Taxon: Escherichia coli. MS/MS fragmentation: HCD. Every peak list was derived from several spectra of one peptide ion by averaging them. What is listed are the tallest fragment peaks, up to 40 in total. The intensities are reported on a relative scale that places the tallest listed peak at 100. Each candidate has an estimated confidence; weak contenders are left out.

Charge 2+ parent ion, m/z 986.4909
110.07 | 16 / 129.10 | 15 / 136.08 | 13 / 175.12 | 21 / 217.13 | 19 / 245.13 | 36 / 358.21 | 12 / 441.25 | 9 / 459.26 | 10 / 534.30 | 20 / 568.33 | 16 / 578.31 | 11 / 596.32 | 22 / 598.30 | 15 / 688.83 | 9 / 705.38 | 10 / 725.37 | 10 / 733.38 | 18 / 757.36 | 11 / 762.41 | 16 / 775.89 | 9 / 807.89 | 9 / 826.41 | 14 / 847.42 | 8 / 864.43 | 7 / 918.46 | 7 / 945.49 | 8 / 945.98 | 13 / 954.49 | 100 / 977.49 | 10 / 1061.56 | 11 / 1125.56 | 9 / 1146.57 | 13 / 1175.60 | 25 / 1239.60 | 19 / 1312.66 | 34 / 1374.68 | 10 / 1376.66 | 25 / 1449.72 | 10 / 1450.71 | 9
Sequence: PFITHHNALDLDM[Oxidation]YLR
Assignment confidence: 99%
Modified residues: oxidation on M13 | Formula: C89H134N24O25S | Explained intensity: 95% | Order not fixed by the main ion series: P1-F2, L9-D10, L11-D12, M13-L15
What each peak is: imm H 110.07; imm Y 136.08; y1 175.12; a2 217.13; b2 245.13; b3 358.21; b4-H2O 441.25; b4 459.26; y4-CH4SO 534.30; a5 568.33; b5-H2O 578.31; b5 596.32; y4 598.30; y11 2+ 688.83; a6 705.38; y12-CH4SO 2+ 725.37; b6 733.38; y12 2+ 757.36; y6-CH4SO 762.41; y13-CH4SO 2+ 775.89; y13 2+ 807.89; y6 826.41; b7 847.42; y14 2+ 864.43; b8 918.46; precursor-CH4SO 2+ 954.49; precursor-H2O 2+ 977.49; y9-CH4SO 1061.56; y9 1125.56; b10 1146.57; y10-CH4SO 1175.60; y10 1239.60; y11-CH4SO 1312.66; b12 1374.68; y11 1376.66; y12-CH4SO 1449.72; y12-CH4SO 13C 1450.71